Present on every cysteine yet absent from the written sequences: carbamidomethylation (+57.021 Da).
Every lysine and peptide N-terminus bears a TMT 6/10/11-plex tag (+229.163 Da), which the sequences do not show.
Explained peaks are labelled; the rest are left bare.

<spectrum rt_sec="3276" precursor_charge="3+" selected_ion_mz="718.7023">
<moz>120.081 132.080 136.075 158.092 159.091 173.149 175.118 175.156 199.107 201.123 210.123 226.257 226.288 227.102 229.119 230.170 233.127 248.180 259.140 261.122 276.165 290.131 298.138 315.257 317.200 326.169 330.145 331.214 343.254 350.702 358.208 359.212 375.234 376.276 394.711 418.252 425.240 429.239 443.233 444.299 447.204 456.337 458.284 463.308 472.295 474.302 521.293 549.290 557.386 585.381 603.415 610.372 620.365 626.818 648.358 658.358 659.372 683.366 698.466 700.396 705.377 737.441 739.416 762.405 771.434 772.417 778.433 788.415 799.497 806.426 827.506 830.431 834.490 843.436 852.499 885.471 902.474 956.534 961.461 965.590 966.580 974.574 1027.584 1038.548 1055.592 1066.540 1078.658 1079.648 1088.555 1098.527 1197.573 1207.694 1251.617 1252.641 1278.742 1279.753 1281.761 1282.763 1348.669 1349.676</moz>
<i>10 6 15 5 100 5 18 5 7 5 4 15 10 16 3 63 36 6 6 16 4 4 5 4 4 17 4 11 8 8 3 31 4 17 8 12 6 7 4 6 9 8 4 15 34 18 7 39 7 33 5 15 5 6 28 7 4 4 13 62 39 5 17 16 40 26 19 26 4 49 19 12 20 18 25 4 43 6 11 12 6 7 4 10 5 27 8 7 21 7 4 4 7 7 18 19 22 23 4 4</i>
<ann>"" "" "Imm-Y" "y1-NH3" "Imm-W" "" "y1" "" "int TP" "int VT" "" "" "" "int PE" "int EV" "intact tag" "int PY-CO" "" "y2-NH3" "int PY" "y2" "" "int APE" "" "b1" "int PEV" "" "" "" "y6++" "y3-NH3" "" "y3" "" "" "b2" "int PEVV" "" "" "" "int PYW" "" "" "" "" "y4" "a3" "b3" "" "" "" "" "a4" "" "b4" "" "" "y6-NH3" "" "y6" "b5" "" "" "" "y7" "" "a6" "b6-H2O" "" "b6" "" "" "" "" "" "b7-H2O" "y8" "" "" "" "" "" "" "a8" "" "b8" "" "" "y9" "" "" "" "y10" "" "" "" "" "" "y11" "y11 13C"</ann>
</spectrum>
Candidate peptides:
1. STMVGTPYWMAPEVVTR | 99%
Modifications: only the fixed ones
Backbone bonds with an ion: 15 of 16
Measured neutral mass: 2153.085 Da
Residues whose order the peaks leave open: P12-E13

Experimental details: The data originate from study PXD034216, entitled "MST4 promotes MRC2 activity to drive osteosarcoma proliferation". The sample originates from Homo sapiens. Digestion was done with trypsin. MS instrument: Orbitrap Fusion | fragmentation: HCD.